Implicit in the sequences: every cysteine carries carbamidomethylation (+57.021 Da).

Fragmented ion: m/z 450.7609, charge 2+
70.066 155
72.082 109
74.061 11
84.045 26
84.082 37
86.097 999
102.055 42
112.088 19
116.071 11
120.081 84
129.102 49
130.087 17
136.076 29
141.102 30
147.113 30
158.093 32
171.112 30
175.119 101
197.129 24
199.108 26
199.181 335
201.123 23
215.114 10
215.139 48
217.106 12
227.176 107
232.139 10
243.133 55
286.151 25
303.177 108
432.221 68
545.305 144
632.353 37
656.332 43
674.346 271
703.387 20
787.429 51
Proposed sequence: LLELEAGR - near certain, 99%
Mods: none | Formula: C39H69N11O13 | Calculated mass: 899.5076 Da | Error: -0.4 ppm | Share of listed intensity explained: 77% | Cleavages seen: 7 of 7 | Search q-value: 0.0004 | Protein: Uncharacterized protein (LMXM_32_2270, E9B466) | Protein's organism: Leishmania mexicana | Measured neutral mass: 899.507 Da | Order taken from the database: none
Ions assigned: 175.119 [y1+], 232.139 [y2+], 303.177 [y3+], 432.221 [y4+], 545.305 [y5+], 674.346 [y6+], 787.429 [y7+], 227.176 [b2+], 158.093 [y1-NH3+], 215.114 [y2-NH3+], 286.151 [y3-NH3+], 656.332 [y6-H2O+], 199.181 [a2+], 215.139 [internal LE-CO], 243.133 [internal LE], 84.045 [Imm-E-H2O], 86.097 [Imm-L/I], 102.055 [Imm-E], 112.088 [Imm-R-NH3]

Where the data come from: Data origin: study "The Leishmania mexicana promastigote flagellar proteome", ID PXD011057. organism=Leishmania mexicana MHOM/GT/2001/U1103. The study defines the protein composition of the Leishmania mexicana promastigote flagellum. Promastigotes were deflagellated by calcium shock and mechanical shearing; isolated flagella and deflagellated cell bodies were each split into detergent-soluble and detergent-insoluble fractions, and the four fractions were compared by label-free spectral index quantitation (SINQ) to find proteins enriched in each. Experimental condition: run type: fraction series; time: promastigote stage; material: deflagellated cell bodies; extract: detergent-soluble (1% octylglucoside supernatant); fraction: gel slice 3. Enzyme: trypsin. Note that the instrument was Q Exactive.